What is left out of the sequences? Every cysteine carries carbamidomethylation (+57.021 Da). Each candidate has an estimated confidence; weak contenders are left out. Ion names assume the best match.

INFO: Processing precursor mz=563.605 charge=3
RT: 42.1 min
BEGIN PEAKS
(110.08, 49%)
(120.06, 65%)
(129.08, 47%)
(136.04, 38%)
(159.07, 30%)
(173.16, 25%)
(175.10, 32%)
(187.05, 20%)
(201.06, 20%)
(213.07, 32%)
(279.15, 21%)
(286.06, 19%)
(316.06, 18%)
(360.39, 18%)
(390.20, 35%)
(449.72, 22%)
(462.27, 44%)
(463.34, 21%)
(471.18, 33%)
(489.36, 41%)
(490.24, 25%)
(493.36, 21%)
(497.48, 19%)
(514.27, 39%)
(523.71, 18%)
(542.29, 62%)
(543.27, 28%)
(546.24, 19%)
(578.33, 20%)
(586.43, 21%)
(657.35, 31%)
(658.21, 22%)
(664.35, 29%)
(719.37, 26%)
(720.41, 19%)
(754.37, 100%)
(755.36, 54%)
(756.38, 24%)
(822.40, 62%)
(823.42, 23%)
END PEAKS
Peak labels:
175.10: y1
462.27: y3
664.35: y5
822.40: y7
286.06: b2
471.18: b4
542.29: b5
754.37: b7
129.08: a1
159.07: immonium W
543.27: b5+i
755.36: b7+i
823.42: y7+i
Sequence: REGQAPDLGTSDWTR
Probability: 99%
Modifications: none | Formula: C70H109N23O26 | Calculated mass: 1687.7914 Da | Share of listed intensity explained: 43% | Organism: Mus musculus

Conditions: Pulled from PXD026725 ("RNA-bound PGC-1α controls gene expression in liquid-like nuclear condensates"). Sample source (organism): Mus musculus. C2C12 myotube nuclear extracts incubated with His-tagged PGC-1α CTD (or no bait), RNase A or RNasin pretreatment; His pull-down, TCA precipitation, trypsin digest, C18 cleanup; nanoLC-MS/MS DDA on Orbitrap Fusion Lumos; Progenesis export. Digestion protease: trypsin. Fragment masses are of low resolution, good to about 0.5 m/z.